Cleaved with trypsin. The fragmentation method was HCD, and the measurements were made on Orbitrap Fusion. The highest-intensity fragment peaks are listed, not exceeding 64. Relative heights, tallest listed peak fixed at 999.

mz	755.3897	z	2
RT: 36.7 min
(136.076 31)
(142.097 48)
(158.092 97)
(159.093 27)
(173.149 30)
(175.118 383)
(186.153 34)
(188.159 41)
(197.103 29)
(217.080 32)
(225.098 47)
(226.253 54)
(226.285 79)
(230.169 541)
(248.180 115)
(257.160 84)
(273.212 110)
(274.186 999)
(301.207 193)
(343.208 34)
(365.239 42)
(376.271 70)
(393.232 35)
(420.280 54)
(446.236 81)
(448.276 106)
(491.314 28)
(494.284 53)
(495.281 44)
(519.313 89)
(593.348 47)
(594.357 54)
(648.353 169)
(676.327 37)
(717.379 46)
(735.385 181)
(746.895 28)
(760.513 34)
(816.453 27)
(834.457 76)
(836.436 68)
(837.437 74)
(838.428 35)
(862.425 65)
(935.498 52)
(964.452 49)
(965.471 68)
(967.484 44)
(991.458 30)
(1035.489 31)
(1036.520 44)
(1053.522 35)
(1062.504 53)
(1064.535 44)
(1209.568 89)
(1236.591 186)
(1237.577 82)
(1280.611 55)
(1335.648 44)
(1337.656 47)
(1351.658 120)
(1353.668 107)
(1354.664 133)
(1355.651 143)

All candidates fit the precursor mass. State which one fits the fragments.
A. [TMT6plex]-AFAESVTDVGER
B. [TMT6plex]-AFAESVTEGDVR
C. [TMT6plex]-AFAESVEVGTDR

Best fit: B
b and y ions matched to peaks: 14 for A, 18 for B and 13 for C.

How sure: 0.99
What each peak is: 274.186: y2 | 230.169: cleaved tag | 175.118: y1 | 301.207: b1 | 1236.591: b10 | 735.385: b5 | 648.353: b4 | 273.212: a1 | 448.276: b2 | 158.092: y1-NH3 | 519.313: b3 | 1209.568: y11 | 257.160: y2-NH3 | 446.236: y4 | 834.457: b6 | 862.425: y8 | 420.280: a2 | 1062.504: y10 | 935.498: b7 | 717.379: b5-H2O | 1335.648: b11 | 1064.535: b8 | 676.327: y6 | 217.080: internal ES | 991.458: y9 | 491.314: a3 | 816.453: b6-H2O